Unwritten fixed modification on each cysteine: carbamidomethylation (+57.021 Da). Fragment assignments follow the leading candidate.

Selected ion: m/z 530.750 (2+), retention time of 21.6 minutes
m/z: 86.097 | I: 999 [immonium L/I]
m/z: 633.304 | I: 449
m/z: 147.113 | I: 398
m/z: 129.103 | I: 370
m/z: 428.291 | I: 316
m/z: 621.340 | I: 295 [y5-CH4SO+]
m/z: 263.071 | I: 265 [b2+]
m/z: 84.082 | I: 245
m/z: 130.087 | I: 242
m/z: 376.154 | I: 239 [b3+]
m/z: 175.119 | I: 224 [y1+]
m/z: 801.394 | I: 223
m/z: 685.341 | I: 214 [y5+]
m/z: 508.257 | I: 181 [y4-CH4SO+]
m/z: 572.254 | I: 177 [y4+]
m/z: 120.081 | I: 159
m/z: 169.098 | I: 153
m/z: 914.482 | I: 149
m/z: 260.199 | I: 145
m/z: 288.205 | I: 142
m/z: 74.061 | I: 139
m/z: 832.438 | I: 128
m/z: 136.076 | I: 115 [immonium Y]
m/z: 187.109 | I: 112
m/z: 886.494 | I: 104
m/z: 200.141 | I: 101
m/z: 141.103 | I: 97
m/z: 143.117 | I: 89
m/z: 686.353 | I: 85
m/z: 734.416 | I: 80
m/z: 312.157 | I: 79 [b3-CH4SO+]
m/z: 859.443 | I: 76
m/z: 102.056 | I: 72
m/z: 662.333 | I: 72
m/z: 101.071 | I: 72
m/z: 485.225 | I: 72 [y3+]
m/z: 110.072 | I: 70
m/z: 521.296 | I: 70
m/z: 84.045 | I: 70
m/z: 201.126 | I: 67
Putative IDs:
#1 M(ox)DILSYM(ox)R - 99%
PTMs: oxidation on M1 and oxidation on M7; Chemical formula: C44H73N11O15S2; Theoretical neutral mass: 1059.4729 Da; Share of listed intensity explained: 39%; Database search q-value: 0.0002; Taxon: Homo sapiens

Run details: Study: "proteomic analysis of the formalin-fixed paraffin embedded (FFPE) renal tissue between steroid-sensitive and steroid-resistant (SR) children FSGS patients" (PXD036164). Organism: Homo sapiens. Recorded for this sample: material: kidney biopsy, formalin-fixed paraffin-embedded; clinical group: focal segmental glomerulosclerosis (children). Digestion was done with trypsin. Measured on Q Exactive HF (HCD).